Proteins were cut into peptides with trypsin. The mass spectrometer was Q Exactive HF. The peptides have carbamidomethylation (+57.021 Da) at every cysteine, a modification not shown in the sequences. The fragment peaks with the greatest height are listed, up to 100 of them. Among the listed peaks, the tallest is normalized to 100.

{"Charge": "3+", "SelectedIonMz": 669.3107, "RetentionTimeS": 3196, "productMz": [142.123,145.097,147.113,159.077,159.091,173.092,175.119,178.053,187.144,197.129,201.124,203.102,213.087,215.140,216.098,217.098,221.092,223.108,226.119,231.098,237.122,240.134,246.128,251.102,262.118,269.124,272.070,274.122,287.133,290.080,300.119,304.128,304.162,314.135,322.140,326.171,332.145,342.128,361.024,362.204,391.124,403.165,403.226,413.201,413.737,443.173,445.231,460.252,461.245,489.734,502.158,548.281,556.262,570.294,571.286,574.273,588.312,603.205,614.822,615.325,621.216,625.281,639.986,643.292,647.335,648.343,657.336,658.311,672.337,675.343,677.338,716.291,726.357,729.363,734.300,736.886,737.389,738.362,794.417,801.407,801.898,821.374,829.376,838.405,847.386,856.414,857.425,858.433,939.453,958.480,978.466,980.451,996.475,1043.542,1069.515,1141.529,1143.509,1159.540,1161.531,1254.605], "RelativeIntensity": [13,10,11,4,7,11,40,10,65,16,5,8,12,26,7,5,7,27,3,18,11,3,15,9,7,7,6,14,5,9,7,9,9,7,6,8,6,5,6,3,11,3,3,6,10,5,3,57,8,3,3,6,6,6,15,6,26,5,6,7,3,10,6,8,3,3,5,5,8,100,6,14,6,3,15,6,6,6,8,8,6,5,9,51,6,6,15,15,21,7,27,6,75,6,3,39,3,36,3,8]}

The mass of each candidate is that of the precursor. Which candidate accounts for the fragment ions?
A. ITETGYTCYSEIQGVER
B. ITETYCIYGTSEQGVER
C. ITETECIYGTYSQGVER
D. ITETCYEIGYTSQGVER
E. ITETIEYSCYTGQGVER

Selected: C, ITETECIYGTYSQGVER.

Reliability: 99%
Fragment matches: 159.077 is internal-GT, 175.119 is y1, 187.144 is a2, 197.129 is b2-18, 203.102 is internal-TE-28, 213.087 is internal-TE-18, 215.140 is b2, 216.098 is internal-SQ, 221.092 is internal-YG, 223.108 is internal-YS-28, 231.098 is internal-TE, 246.128 is internal-CI-28, 251.102 is internal-YS, 272.070 is internal-EC-18, 274.122 is internal-CI, 287.133 is y2-17, 290.080 is internal-EC, 304.128 is internal-YGT-18, 304.162 is y2, 314.135 is internal-TET-18, 322.140 is internal-YGT, 326.171 is b3-18, 332.145 is internal-TET, 403.165 is internal-ECI, 403.226 is y3, 445.231 is b4, 460.252 is y4, 489.734 is y9-18(2+), 556.262 is b5-18, 571.286 is y5-17, 574.273 is b5, 588.312 is y5, 657.336 is y6-18, 658.311 is y6-17, 675.343 is y6, 716.291 is b6-18, 734.300 is b6, 821.374 is y7-17, 829.376 is b7-18, 838.405 is y7, 847.386 is b7, 939.453 is y8, 978.466 is y9-18, 996.475 is y9, 1141.529 is y10-18, 1159.540 is y10, 1254.605 is y11-18